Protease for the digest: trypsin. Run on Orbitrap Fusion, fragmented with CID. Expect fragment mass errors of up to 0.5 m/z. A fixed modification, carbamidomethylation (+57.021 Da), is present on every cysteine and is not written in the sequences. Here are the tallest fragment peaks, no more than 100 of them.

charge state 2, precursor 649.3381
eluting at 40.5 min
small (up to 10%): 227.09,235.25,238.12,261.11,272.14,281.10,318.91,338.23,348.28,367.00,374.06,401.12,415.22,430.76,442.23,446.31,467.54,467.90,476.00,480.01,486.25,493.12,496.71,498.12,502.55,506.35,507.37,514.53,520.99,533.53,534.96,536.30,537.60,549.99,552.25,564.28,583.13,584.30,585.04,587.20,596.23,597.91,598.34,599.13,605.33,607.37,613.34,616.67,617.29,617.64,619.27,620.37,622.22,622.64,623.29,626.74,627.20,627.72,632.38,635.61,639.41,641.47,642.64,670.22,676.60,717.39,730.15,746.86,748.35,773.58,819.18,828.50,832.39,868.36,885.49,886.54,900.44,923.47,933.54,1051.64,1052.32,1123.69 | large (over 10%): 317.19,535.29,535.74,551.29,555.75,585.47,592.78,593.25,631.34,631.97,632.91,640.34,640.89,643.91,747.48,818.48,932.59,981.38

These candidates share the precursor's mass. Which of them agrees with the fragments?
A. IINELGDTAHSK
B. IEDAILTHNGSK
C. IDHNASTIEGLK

C fits best. In terms of matched b and y ions, the counts are 7 for A, 1 for B and 11 for C.

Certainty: 0.99
Annotated peaks: 317.19 y3; 338.23 a3; 446.31 y4; 535.29 y10++; 551.29 b5; 552.25 b5 iso1; 592.78 y11++; 620.37 b6-H2O; 640.34 precursor-H2O++; 747.48 y7; 748.35 y7 iso1; 818.48 y8; 932.59 y9; 933.54 y9 iso1; 981.38 b9; 1051.64 y10-H2O